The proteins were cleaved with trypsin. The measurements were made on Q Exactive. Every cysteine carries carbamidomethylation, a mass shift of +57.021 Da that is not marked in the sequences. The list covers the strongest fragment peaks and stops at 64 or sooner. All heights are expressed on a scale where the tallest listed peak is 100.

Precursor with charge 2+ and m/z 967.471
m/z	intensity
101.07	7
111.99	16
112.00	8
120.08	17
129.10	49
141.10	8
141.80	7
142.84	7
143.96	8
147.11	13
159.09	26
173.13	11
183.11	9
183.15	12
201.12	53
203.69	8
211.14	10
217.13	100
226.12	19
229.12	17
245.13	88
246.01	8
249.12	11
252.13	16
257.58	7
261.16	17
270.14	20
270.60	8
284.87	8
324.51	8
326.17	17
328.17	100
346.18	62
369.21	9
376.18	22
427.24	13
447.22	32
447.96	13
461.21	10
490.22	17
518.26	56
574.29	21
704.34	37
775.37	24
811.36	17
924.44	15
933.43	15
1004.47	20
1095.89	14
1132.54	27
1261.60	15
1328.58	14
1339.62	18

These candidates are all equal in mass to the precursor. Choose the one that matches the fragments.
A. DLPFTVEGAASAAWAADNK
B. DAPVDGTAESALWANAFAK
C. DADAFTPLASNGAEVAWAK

Best fit: A

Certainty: near certain
Assigned peaks:
  120.08 immonium F
  129.10 y1-H2O
  147.11 y1
  159.09 immonium W
  201.12 a2
  229.12 b2
  261.16 y2
  326.17 b3
  328.17 int(PFT-H2O)
  346.18 int(PFT)
  376.18 y3
  447.22 y4
  518.26 y5
  574.29 b5
  704.34 y6
  775.37 y7
  933.43 y9
  1004.47 y10
  1132.54 y12